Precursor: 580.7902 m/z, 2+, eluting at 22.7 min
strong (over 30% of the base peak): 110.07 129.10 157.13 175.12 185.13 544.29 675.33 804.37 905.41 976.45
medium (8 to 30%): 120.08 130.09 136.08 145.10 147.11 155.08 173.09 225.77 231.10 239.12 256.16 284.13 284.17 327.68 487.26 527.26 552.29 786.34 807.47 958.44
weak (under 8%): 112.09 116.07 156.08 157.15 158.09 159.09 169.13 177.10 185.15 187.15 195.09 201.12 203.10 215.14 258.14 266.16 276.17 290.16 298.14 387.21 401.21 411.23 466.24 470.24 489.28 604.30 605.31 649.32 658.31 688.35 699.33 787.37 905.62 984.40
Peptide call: ALATEMGPNTR
Probability: 0.99
Next best: -
Modified residues: none
Molecular formula: C47H81N15O17S
Theoretical neutral mass: 1159.5656 Da
Mass error: +0.2 ppm
Share of listed intensity explained: 57%
Cleavages seen: 8 of 10
Measured neutral mass: 1159.566 Da
Marked peaks: y1 = 175.12; y2 = 276.17; y4 = 487.26; y5 = 544.29; y6 = 675.33; y7 = 804.37; y8 = 905.41; y9 = 976.45; b2 = 185.13; b3 = 256.16; y1-NH3 = 158.09; y4-NH3 = 470.24; y5-NH3 = 527.26; y6-NH3 = 658.31; y9-H2O = 958.44; a2 = 157.13; internal AT-CO = 145.10; internal GP = 155.08; internal AT = 173.09; internal TE-CO = 203.10; internal TE = 231.10; R-NH3 immonium = 112.09

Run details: The sample material stems from Triticum aestivum. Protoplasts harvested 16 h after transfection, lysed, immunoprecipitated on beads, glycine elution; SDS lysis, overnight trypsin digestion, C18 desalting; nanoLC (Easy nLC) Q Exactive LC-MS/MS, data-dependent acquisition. Recorded for this sample: material: protoplasts; genotype: transient expression of TaSGT1-GFP; treatment: bait TaSGT1-GFP; time: 16 h after transfection; extract: immunoprecipitation eluate. The sample was digested using trypsin. Fragmentation technique: HCD.